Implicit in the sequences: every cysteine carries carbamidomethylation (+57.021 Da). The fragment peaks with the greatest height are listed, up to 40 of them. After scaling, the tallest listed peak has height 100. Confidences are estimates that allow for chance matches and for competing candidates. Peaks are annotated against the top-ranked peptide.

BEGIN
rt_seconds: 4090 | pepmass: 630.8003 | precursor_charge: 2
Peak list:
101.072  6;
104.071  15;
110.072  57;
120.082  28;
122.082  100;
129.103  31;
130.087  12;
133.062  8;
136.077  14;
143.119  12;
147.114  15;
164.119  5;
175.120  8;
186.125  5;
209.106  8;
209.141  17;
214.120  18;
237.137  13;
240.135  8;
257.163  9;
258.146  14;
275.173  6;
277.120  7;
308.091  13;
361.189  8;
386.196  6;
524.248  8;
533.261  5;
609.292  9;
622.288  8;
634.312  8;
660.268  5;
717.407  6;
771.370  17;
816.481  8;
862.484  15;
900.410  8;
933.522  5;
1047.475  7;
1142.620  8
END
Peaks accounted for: 147.114 [y1 +K], 275.173 [y2 +Q], 533.261 [y4 +EE], 634.312 [y5 +T], 771.370 [y6 +H], 900.410 [y7 +E], 1047.475 [y8 +F], 524.248 [y8^2+], 214.120 [b2 +[Carbamyl]-GI], 361.189 [b3 +F], 129.103 [y1-18], 130.087 [y1-17], 257.163 [y2-18], 258.146 [y2-17], 186.125 [a2], 622.288 [parent-17^2+], 277.120 [int(FE)], 101.072 [imm. Q], 110.072 [imm. H], 120.082 [imm. F]
Candidate: [Carbamyl]-GIFEHTEEQK [0.85]
Modified residues: carbamylation on the N-terminus
Chemical formula: C54H81N15O20
Theoretical neutral mass: 1259.5782 Da
Mass error: +6.2 ppm
Explained intensity: 49%
Cleavages seen: 7 of 9
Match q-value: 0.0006
Observed mass: 1259.586 Da

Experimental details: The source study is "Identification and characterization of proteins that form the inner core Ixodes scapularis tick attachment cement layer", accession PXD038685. The study's record names Ixodes scapularis and Oryctolagus cuniculus. Sample conditions: extract: urea protein extract, trypsin digest. Enzymatic digestion was performed using trypsin. The experiment used Q Exactive HF as its mass spectrometer.